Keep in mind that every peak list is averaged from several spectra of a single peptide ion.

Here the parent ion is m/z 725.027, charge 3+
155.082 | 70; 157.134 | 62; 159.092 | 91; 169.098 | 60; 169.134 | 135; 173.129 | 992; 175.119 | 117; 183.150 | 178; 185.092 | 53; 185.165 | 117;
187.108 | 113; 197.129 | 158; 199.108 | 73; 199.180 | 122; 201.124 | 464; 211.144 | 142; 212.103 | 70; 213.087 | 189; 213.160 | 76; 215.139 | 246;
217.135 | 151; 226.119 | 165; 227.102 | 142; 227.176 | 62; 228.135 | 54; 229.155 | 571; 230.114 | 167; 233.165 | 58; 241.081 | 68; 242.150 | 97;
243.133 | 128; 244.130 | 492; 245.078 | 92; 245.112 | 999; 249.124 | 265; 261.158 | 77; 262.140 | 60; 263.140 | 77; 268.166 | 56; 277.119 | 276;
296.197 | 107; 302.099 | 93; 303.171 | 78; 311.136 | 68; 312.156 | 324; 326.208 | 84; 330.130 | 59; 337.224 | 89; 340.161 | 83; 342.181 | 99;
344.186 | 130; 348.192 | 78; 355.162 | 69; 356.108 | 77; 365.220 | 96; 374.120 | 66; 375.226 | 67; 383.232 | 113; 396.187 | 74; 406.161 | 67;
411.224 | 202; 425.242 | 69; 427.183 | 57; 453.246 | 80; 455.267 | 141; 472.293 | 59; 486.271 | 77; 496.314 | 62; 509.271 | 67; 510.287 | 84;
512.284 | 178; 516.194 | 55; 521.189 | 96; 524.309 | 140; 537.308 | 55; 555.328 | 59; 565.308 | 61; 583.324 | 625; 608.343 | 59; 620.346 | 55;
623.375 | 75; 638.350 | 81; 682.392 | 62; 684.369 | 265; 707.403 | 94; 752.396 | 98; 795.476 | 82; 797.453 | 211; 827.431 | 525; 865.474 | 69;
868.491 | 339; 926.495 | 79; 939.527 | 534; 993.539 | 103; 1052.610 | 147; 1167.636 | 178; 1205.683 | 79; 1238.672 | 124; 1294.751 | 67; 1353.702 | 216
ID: SLFEEDVDADIAALTAHLDK
Confidence: almost certain
Modified residues: none; Elemental formula: C95H149N23O35; Calculated monoisotopic mass: 2172.0586 Da; Explained intensity: 43%; Stretches of unproven order: S1-L2, E4-V7, D19-K20
Ion assignments: y2-NH3+ at 245.112, a2+ at 173.129, y5+ at 583.324, y9+ at 939.527, y2-H2O+ at 244.130, b2+ at 201.124, y8+ at 868.491, y6+ at 684.369, y13+ at 1353.702, y7+ at 797.453, y11+ at 1167.636, y4+ at 512.284, y10+ at 1052.610, y12+ at 1238.672, internal FEED at 521.189, internal DAD at 302.099, b3+ at 348.192, internal EED-H2O at 356.108, internal FEE at 406.161, y3+ at 375.226, internal EED at 374.120, y5-H2O+ at 565.308, y2+ at 262.140, internal DVD at 330.130

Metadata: Organism of origin: Escherichia coli. Ions fragmented via HCD.